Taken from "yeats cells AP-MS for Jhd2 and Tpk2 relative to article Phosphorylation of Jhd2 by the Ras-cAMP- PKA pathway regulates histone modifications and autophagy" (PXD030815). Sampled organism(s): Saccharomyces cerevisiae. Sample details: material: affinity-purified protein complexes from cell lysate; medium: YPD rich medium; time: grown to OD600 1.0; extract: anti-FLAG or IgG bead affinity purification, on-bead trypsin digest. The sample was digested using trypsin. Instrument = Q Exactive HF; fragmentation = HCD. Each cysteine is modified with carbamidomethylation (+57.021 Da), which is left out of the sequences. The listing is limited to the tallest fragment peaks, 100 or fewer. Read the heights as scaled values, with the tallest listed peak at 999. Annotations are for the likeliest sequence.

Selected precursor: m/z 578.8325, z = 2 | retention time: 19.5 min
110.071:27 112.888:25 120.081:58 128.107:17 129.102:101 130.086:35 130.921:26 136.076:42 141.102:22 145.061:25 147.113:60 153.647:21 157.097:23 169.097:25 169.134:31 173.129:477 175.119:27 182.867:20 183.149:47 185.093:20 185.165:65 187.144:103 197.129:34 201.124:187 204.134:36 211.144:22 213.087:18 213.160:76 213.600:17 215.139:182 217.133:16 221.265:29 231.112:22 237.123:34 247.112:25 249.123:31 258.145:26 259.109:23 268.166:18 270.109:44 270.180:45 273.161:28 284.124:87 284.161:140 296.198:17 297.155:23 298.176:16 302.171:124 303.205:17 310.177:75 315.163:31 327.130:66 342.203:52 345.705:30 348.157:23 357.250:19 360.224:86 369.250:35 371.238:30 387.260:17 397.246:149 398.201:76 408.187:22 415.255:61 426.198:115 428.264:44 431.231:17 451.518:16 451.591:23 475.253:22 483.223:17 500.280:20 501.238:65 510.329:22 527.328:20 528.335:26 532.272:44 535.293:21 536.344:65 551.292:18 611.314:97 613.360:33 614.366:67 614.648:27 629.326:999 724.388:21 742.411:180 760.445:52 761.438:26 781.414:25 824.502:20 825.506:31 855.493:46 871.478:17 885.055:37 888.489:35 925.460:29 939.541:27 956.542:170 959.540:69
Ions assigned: 147.11: y1+ +K; 204.13: y2+ +G; 303.21: y3+ +V; 360.22: y4+ +G; 475.25: y5+ +D; 532.27: y6+ +G; 629.33: y7+ +P; 315.16: y7++; 742.41: y8+ +I; 855.49: y9+ +L; 956.54: y10+ +T; 201.12: b2+ +TV; 302.17: b3+ +T; 415.26: b4+ +L; 528.34: b5+ +I; 129.10: y1-H2O+; 130.09: y1-NH3+; 611.31: y7-H2O+; 284.16: b3-H2O+; 397.25: b4-H2O+; 510.33: b5-H2O+; 173.13: a2+; 387.26: a4+; 157.10: internal GV; 183.15: internal IP-CO; 187.14: internal TL-CO; 197.13: internal TL-H2O; 211.14: internal IP; 215.14: internal TL; 268.17: internal IPG; 270.11: internal PGD; 327.13: internal PGDG; 426.20: internal PGDGV; 483.22: internal PGDGVG
What it could be:
  TVTLIPGDGVGK (confidence 0.99)
Modifications: none | Elemental formula: C51H89N13O17 | Theoretical neutral mass: 1155.6499 Da | Precursor mass error: +0.4 ppm | Backbone bonds with an ion: 10 of 11 | Organism: Saccharomyces cerevisiae | Observed mass: 1155.650 Da | Peptide ends: one end was not made by the enzyme | Order not fixed by the main ion series: T1-V2